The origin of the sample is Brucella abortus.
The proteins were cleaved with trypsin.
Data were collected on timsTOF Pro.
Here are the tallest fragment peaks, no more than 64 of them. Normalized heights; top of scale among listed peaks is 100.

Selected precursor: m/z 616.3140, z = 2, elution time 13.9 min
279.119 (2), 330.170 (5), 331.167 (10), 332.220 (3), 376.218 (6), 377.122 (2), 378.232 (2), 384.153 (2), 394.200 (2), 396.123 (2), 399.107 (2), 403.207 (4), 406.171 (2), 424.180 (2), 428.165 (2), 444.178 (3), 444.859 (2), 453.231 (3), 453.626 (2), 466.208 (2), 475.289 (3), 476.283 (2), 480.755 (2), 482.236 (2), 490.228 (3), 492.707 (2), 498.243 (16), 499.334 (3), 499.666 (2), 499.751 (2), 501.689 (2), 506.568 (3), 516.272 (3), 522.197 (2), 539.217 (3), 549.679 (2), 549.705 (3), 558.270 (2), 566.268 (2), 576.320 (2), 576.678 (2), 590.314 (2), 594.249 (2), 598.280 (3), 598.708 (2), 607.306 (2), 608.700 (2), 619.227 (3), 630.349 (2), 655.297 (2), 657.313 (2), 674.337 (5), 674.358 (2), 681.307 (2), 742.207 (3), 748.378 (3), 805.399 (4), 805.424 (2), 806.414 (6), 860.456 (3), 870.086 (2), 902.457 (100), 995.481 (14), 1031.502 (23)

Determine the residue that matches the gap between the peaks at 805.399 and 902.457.
Measured gap 97.058 versus residue mass 97.053: a match to proline (P).

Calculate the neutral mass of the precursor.
(m/z − 1.00728) × 2 = 1230.613 Da.

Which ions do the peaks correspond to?
376.22 y4; 475.29 y5 +V; 590.31 y6 +D; 748.38 y8 +GT; 805.40 y9 +G; 403.21 y9^2+; 902.46 y10 +P; 1031.50 y11 +E; 330.17 b3 +TVE; 674.34 y7-NH3; 394.20 y9-H2O^2+; 607.31 prec-H2O^2+

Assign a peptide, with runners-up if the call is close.
#1 TVEPGGTDVATGK, 0.99

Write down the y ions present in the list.
y4, y5, y6, y8, y9, y10 and y11.